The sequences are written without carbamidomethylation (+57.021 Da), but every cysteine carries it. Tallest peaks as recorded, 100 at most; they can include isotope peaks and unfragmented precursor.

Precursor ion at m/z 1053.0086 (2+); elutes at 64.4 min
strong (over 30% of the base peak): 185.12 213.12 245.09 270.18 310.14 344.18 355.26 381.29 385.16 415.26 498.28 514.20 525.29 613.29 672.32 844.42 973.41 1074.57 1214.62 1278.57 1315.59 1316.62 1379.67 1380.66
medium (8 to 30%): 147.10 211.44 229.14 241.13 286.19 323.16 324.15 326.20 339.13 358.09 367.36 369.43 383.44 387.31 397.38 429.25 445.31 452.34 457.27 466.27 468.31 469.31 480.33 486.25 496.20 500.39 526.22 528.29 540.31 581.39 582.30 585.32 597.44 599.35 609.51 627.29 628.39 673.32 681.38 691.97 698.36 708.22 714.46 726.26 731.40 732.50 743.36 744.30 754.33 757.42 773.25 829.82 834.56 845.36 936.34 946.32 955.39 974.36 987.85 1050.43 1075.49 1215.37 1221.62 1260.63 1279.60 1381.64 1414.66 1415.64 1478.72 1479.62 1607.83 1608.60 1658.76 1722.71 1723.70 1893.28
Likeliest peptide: IVGLDQ[Deamidated]VTGM[Oxidation]TETAFGSAYK - 99%
Modifications: deamidation on Q6 and oxidation on M10
Formula: C92H145N21O33S
Cleavages seen: 18 of 19
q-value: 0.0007
Species: Homo sapiens
Precursor neutral mass: 2104.003 Da
Residues the ladder does not order: I1-V2
Ions assigned: 147.10 = y1, 310.14 = y2, 381.29 = y3, 468.31 = y4, 525.29 = y5, 672.32 = y6, 743.36 = y7, 844.42 = y8, 973.41 = y9, 1074.57 = y10, 1221.62 = y11, 1278.57 = y12, 1379.67 = y13, 1478.72 = y14, 1607.83 = y15, 1722.71 = y16, 213.12 = b2, 270.18 = b3, 498.28 = b5, 627.29 = b6, 480.33 = b5-H2O, 1415.64 = b14-H2O, 185.12 = a2, 355.26 = a4, 599.35 = a6, 698.36 = a7, 469.31 = y4 iso1, 526.22 = y5 iso1, 628.39 = b6 iso1, 673.32 = y6 iso1, 744.30 = y7 iso1, 845.36 = y8 iso1, 974.36 = y9 iso1, 1075.49 = y10 iso1, 1279.60 = y12 iso1, 1380.66 = y13 iso1, 1479.62 = y14 iso1, 1723.70 = y16 iso1

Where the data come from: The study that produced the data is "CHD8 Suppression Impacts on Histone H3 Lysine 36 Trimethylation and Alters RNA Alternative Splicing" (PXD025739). Source species: Homo sapiens. Sample conditions: strain: iPSC-derived neural progenitor line GM8330-8; material: nuclear fraction; treatment: CHD8 immunoprecipitation (antibody NB100-60418, C-terminal); extract: co-immunoprecipitate, in-gel trypsin digest. Proteolysis: trypsin. Fragmentation by HCD; spectra measured on Orbitrap Fusion. MS2 resolution: low (0.5 m/z tolerance).